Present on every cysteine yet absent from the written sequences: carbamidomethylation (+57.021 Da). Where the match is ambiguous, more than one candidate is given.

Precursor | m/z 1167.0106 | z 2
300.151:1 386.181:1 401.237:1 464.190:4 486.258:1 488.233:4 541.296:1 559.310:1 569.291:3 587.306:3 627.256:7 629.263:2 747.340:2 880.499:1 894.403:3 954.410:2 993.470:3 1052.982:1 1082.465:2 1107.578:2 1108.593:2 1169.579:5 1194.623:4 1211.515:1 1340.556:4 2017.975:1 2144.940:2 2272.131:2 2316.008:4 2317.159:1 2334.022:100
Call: TSLADVCFVEEQNNVYCER (prob. 99%)
Mods: only the fixed ones; Theoretical neutral mass: 2332.0100 Da; Share of listed intensity explained: 23%; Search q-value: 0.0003; Species: Homo sapiens
Marked peaks:
300.151 1 n/a
386.181 1 n/a
401.237 1 n/a
464.190 4 y3
486.258 1 n/a
488.233 4 b5
541.296 1 n/a
559.310 1 a6
569.291 3 b6-18
587.306 3 b6
627.256 7 y4
629.263 2 n/a
747.340 2 b7
880.499 1 n/a
894.403 3 b8
954.410 2 y7
993.470 3 b9
1052.982 1 n/a
1082.465 2 y8
1107.578 2 n/a
1108.593 2 n/a
1169.579 5 n/a
1194.623 4 n/a
1211.515 1 y9
1340.556 4 y10
2017.975 1 n/a
2144.940 2 y17
2272.131 2 n/a
2316.008 4 n/a
2317.159 1 n/a
2334.022 100 n/a

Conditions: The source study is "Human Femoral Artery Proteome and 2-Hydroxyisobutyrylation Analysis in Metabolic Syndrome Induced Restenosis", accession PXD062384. The sample material stems from Homo sapiens. For digestion, trypsin was used. Data were collected on timsTOF Pro. Charge deconvolution was applied to those fragments whose charge was readable.